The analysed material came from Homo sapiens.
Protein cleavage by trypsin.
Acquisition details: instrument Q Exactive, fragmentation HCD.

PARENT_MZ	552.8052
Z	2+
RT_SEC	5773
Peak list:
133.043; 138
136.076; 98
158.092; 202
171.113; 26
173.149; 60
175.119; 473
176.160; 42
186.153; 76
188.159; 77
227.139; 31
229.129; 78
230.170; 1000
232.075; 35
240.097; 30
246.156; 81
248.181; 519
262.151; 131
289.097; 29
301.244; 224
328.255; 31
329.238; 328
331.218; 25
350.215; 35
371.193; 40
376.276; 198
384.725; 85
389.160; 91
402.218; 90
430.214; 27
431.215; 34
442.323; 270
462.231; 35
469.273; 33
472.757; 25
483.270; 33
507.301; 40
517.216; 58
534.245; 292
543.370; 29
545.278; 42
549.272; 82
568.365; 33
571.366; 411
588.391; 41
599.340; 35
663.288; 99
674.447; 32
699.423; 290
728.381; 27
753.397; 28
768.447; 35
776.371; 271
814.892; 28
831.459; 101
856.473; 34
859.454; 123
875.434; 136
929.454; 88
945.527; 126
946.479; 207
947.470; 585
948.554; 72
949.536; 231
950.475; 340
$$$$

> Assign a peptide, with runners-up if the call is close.
- [TMT6plex]-VLEQC[Carbamidomethyl]AR	99%

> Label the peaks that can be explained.
175.119: y1 | 246.156: y2 | 534.245: y4 | 663.288: y5 | 776.371: y6 | 329.238: b1 | 442.323: b2 | 571.366: b3 | 699.423: b4 | 859.454: b5 | 158.092: y1-17 | 229.129: y2-17 | 389.160: y3-17 | 517.216: y4-17 | 301.244: a1 | 543.370: a3 | 831.459: a5 | 371.193: LEQ internal | 133.043: imm. C(cam) | 230.170: cleaved tag

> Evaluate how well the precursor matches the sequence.
By calculation the m/z is 552.8053, which means an error of -0.2 ppm.

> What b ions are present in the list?
b1, b2, b3, b4 and b5.

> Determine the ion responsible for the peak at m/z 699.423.
At m/z 699.423: b4, corresponding to the first 4 residues (VLEQ), charge 1+.